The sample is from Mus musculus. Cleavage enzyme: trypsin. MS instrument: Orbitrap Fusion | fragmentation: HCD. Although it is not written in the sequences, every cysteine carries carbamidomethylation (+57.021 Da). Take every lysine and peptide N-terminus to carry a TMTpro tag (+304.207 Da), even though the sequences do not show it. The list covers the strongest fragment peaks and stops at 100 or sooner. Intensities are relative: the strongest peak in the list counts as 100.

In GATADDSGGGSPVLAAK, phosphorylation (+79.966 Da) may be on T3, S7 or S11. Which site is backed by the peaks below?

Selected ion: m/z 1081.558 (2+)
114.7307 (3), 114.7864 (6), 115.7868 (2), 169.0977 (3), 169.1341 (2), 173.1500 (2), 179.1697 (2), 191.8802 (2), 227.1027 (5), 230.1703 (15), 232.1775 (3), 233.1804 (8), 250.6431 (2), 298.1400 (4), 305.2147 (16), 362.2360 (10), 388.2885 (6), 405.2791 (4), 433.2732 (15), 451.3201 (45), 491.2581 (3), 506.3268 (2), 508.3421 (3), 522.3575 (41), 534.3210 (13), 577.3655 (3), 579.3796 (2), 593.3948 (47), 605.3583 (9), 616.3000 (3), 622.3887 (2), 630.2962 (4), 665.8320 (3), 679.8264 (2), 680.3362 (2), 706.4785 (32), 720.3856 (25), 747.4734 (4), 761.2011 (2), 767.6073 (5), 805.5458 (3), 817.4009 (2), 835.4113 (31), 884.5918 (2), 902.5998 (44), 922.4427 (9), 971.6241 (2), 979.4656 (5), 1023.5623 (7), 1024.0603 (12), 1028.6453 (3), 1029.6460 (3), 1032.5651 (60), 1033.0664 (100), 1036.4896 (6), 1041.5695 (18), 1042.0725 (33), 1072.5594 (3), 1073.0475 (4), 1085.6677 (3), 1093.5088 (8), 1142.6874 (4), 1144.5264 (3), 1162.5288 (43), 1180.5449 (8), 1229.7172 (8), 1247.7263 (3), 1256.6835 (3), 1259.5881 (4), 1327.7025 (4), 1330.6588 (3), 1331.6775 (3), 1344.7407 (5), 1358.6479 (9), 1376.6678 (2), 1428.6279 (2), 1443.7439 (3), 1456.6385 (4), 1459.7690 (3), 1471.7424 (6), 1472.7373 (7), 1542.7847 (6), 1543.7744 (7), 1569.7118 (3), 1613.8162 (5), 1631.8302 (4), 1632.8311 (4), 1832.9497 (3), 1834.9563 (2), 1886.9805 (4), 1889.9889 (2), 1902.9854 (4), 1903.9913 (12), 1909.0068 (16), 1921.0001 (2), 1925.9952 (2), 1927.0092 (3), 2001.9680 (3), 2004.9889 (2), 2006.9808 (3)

A modification at S11 accounts for b7 at 922.4427, b9 at 1036.4896 and b10 at 1093.5088, whereas one at S7 does not. S11 accounts for b3 at 534.3210, b5 at 720.3856 and b6 at 835.4113, which T3 cannot do. The modification is placed on S11, which gives GATADDSGGGS(ph)PVLAAK.

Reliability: almost certain, 99%
Assignments: 451.3201: y1 | 522.3575: y2 | 593.3948: y3 | 706.4785: y4 | 805.5458: y5 | 902.5998: y6 | 1327.7025: y11 | 362.2360: b1 | 433.2732: b2 | 534.3210: b3 | 605.3583: b4 | 720.3856: b5 | 835.4113: b6 | 922.4427: b7 | 979.4656: b8 | 1036.4896: b9 | 1093.5088: b10 | 1456.6385: b13 | 1569.7118: b14 | 971.6241: y7-H3PO4 | 1028.6453: y8-H3PO4 | 1085.6677: y9-H3PO4 | 1142.6874: y10-H3PO4 | 1229.7172: y11-H3PO4 | 1344.7407: y12-H3PO4 | 1459.7690: y13-H3PO4 | 817.4009: b6-H2O | 1162.5288: b11-H3PO4 | 1259.5881: b12-H3PO4 | 1358.6479: b13-H3PO4 | 1471.7424: b14-H3PO4 | 1542.7847: b15-H3PO4 | 1613.8162: b16-H3PO4 | 405.2791: a2 | 506.3268: a3 | 577.3655: a4 | 1428.6279: a13 | 1032.5651: parent-H3PO4++ | 1073.0475: parent-NH3++ | 305.2147: tag ion | 1029.6460: y8-H3PO4 isotope | 1033.0664: parent-H3PO4++ isotope | 1472.7373: b14-H3PO4 isotope